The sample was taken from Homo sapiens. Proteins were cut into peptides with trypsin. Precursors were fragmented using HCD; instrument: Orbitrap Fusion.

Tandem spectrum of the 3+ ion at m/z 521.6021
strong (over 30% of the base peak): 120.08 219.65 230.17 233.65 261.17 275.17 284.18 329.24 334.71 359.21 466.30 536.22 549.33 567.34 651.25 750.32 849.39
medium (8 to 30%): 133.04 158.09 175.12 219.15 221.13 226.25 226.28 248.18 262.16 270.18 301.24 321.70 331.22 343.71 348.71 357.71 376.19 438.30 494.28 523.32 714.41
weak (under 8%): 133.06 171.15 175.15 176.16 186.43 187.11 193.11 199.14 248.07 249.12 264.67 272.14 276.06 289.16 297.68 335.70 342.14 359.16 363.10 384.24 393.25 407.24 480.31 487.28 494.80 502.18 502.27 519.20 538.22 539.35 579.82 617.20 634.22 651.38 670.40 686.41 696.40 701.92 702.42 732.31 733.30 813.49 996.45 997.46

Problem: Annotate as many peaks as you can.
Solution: 175.12 -> y1 +R, 289.16 -> y2 +N, 376.19 -> y3 +S, 536.22 -> y4 +C(+57.02), 651.25 -> y5 +D, 750.32 -> y6 +V, 849.39 -> y7 +V, 996.45 -> y8 +F, 329.24 -> b1 +(+229.16)-V, 466.30 -> b2 +H, 233.65 -> b2^2, 567.34 -> b3 +T, 284.18 -> b3^2, 714.41 -> b4 +F, 357.71 -> b4^2, 813.49 -> b5 +V, 407.24 -> b5^2, 158.09 -> y1-NH3, 272.14 -> y2-NH3, 359.16 -> y3-NH3, 519.20 -> y4-NH3, 634.22 -> y5-NH3, 732.31 -> y6-H2O, 549.33 -> b3-H2O, 275.17 -> b3-H2O^2, 696.40 -> b4-H2O, 348.71 -> b4-H2O^2, 301.24 -> a1, 438.30 -> a2, 539.35 -> a3, 171.15 -> int VV-CO, 199.14 -> int VV, 221.13 -> int TF-CO, 248.07 -> int C(+57.02)S, 249.12 -> int TF, 276.06 -> int DC(+57.02), 363.10 -> int DC(+57.02)S, 120.08 -> imm. F, 133.04 -> imm. C(cam), 230.17 -> intact tag

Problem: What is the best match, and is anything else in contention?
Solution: (+229.16)-VHTFVVDC(+57.02)SNR (0.99)